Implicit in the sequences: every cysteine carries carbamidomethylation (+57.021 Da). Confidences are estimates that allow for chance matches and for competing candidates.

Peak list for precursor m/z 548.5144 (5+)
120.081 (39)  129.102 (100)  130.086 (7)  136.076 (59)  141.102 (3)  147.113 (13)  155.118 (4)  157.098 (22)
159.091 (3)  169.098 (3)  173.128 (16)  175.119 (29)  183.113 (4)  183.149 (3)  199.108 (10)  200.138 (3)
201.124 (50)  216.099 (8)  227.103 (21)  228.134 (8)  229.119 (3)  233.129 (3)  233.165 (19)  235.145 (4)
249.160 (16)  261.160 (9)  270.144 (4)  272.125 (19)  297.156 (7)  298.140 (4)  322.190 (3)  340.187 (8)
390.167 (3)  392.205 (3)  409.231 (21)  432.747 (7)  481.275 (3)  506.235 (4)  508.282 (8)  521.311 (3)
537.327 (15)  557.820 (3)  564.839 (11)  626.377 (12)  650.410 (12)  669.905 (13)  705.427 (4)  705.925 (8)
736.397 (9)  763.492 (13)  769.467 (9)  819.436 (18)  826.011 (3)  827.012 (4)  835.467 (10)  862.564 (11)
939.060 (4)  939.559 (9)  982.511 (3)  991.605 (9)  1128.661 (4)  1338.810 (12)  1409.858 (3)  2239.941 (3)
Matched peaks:
175.119	y1 +R
409.231	y3 +PH
537.327	y4 +K
650.410	y5 +L
763.492	y6 +L
862.564	y7 +V
991.605	y8 +E
1128.661	y9 +H
564.839	y9²⁺
1338.810	y11 +PL
669.905	y11²⁺
705.427	y12²⁺ +A
769.467	y13²⁺ +K
826.011	y14²⁺ +L
939.060	y16²⁺ +PE
626.377	y16³⁺
157.098	b2 +GV
272.125	b3 +D
392.205	y3-NH3
129.102	a2
141.102	internal AP-CO
169.098	internal AP
173.128	internal TV-CO
183.113	internal TV-H2O
199.108	internal PE-CO
200.138	internal KA
201.124	internal TV
216.099	internal NT
227.103	internal PE
228.134	internal LN
229.119	internal DL
340.187	internal PEL
390.167	internal YPE
136.076	imm. Y
Matches:
1) GVDLNTVYPELKAPLHEVLLKPHR - 0.99
Modifications: none; Formula: C126H204N34O34; Calculated monoisotopic mass: 2737.5279 Da; Precursor mass error: +2.8 ppm; Intensity explained: 69%; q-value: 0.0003; Protein match: Phosphoribosylformylglycinamidine cyclo-ligase (purM, Q73N89); Observed mass: 2737.536 Da

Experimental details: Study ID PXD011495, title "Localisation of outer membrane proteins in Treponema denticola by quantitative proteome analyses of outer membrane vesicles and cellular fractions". This sample is of Treponema denticola ATCC 35405 origin. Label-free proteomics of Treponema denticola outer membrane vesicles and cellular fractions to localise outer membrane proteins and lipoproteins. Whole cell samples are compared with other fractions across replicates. The digesting enzyme was trypsin. Instrument: Q Exactive; fragmentation: HCD.